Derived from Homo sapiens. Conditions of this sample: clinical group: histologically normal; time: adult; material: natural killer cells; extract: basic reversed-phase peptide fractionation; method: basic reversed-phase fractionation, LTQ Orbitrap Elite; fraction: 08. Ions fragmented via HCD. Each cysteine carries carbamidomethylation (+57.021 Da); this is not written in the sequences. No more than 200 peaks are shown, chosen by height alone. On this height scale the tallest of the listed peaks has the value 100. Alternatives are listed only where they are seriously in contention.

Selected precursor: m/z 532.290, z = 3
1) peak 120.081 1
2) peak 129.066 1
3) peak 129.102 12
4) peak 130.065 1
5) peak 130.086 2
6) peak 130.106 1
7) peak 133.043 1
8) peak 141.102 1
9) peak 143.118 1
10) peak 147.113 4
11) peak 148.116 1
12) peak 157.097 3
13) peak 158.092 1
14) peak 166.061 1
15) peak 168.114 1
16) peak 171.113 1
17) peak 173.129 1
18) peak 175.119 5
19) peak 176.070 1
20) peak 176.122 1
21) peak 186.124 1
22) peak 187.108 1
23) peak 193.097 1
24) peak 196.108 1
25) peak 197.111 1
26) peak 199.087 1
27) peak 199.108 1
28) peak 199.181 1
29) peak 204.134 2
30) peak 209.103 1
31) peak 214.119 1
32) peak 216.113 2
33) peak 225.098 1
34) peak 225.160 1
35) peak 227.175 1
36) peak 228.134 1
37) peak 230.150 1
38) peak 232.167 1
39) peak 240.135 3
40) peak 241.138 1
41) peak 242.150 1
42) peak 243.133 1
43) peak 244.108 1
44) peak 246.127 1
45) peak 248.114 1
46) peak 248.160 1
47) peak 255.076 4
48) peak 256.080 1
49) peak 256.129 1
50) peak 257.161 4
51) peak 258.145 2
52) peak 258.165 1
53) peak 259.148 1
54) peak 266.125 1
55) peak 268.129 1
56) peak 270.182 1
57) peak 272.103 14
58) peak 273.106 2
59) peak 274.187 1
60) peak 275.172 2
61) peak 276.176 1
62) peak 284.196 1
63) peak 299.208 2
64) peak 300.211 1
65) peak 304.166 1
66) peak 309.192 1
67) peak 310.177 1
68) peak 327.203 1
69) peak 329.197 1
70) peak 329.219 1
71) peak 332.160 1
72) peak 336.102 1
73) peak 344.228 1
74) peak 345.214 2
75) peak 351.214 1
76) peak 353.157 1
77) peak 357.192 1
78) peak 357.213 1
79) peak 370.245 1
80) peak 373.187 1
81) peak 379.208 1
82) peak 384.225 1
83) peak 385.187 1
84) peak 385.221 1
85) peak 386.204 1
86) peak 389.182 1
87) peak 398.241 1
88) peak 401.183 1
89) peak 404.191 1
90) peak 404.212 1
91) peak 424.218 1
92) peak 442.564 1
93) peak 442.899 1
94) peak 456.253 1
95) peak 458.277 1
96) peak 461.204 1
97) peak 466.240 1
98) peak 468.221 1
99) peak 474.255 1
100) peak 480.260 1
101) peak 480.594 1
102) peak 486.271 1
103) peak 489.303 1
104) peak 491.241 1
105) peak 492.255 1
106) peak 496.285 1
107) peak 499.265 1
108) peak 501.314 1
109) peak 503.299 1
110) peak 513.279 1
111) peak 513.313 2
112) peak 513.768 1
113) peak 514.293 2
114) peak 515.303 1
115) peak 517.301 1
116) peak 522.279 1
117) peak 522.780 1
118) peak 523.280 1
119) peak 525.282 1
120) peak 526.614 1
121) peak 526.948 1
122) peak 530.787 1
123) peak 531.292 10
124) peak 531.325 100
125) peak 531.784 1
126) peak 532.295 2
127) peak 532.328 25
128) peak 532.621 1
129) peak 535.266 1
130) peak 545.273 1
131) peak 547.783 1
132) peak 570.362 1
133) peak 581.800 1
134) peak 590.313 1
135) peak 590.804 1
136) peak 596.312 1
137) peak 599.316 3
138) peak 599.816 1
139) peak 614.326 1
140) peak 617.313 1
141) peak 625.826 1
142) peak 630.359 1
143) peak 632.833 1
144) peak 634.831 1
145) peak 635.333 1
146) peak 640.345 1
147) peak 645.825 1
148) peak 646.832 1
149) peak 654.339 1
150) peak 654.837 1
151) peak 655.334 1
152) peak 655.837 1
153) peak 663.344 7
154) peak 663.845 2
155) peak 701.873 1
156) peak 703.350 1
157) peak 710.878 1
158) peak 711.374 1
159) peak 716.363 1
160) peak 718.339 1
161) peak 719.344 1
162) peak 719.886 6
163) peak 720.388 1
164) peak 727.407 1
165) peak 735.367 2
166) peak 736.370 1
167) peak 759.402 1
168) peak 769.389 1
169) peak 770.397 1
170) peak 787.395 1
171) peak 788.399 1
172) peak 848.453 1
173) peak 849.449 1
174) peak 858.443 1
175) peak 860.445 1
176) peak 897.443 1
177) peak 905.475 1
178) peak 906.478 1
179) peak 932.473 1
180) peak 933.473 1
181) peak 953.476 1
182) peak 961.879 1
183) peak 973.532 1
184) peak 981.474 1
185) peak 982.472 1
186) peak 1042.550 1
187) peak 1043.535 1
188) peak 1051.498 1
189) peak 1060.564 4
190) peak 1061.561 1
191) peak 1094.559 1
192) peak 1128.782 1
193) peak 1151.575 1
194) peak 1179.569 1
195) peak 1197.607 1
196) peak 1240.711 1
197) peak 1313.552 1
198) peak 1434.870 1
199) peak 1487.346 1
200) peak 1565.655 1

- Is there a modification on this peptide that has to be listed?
  Yes, the peptide has carbamylation on the N-terminus.

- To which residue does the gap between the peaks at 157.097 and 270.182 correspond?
  The gap is 113.085, which matches leucine or isoleucine (L/I), residue mass 113.084.

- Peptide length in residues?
  A total of 14 residues.

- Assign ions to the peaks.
  y1 +K (147.113) | y2 +T (248.160) | y3 +P (345.214) | y4 +E (474.255) | y6 +RE (759.402) | y7 +T (860.445) | y8 +I (973.532) | y9 +S (1060.564) | y10 2+ +H (599.316) | y11 2+ +A (634.831) | y12 2+ +G (663.344) | y12 3+ (442.564) | y13 2+ +L (719.886) | y13 3+ (480.260) | b1 +[Carbamyl]-I (157.097) | b2 +L (270.182) | b3 +G (327.203) | b4 +A (398.241) | b11 2+ (625.826) | y1-NH3 (130.086) | y2-H2O (230.150) | y9-H2O (1042.550) | y9-NH3 (1043.535) | y10-H2O 2+ (590.313) | y10-NH3 2+ (590.804) | y12-H2O 2+ (654.339) | y13-H2O 2+ (710.878) | b3-H2O (309.192) | b11-NH3 2+ (617.313) | b13-NH3 2+ (716.363) | a1 (129.102) | a3 (299.208) | a4 (370.245) | precursor-NH3 3+ (526.614) | internal GA (129.066) | internal LG-CO (143.118) | internal LG (171.113) | internal PT (199.108) | internal AH (209.103) | internal HS (225.098) | internal LGA (242.150) | internal GAH (266.125) | internal GAHS (353.157) | internal LGAH (379.208) | a1 iso1 (130.106) | y1 iso1 (148.116) | a3 iso1 (300.211) | y12 3+ iso1 (442.899) | y13 3+ iso1 (480.594) | precursor-NH3 3+ iso1 (526.948) | y10 2+ iso1 (599.816) | y11 2+ iso1 (635.333) | y12-H2O 2+ iso1 (654.837) | y12-H2O 2+ iso2 (655.334) | y12-H2O 2+ iso3 (655.837) | y12 2+ iso1 (663.845) | y13-H2O 2+ iso1 (711.374) | y13 2+ iso1 (720.388) | y9 iso1 (1061.561)

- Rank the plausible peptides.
  [Carbamyl]-ILGAHSITREEPTK
Posterior probability: 0.99